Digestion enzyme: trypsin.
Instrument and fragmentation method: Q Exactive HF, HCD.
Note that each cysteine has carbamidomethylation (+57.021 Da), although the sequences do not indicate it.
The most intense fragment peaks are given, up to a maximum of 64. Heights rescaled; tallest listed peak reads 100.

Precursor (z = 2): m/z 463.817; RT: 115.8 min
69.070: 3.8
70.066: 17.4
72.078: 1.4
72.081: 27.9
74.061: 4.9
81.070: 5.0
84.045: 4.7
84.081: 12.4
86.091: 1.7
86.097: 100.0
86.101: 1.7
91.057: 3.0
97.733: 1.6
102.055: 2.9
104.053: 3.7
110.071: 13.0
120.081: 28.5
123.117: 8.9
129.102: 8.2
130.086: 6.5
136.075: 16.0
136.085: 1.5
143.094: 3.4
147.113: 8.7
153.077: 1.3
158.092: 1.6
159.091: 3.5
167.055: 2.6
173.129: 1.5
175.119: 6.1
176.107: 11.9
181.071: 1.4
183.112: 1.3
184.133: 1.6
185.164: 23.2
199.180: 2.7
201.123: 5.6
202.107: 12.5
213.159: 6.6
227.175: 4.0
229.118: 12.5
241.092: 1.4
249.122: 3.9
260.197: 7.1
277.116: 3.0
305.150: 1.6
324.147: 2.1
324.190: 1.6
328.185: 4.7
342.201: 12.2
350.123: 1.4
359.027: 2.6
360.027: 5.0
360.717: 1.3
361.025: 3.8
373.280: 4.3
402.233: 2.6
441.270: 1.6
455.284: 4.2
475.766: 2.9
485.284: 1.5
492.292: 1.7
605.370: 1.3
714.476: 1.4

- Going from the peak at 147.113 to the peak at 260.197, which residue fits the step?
  For a gap of 113.084, the match is leucine or isoleucine (L/I), with residue mass 113.084.

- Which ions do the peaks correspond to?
  72.08 Imm-V | 84.05 Imm-E-H2O | 84.08 Imm-K-NH3 | 86.10 Imm-L/I | 102.06 Imm-E | 129.10 y1-H2O | 130.09 y1-NH3 | 147.11 y1 | 185.16 a2 | 199.18 int. LL-CO | 201.12 int. VE-CO | 213.16 b2 | 227.18 int. LL | 229.12 int. VE | 260.20 y2 | 324.19 int. VEL-H2O | 328.19 int. VVE | 342.20 int. VEL | 373.28 y3 | 441.27 b4 | 455.28 int. VELL | 714.48 y6

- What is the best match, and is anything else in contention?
  LVVELLIK
Posterior probability: 0.98

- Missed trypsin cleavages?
  No site was missed.

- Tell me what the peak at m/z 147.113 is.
  The signal at m/z 147.113 is annotated y1: the last residue (K), charge 1+.

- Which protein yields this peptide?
  N-chimaerin (Chn1, Q91V57), residues 446 to 453.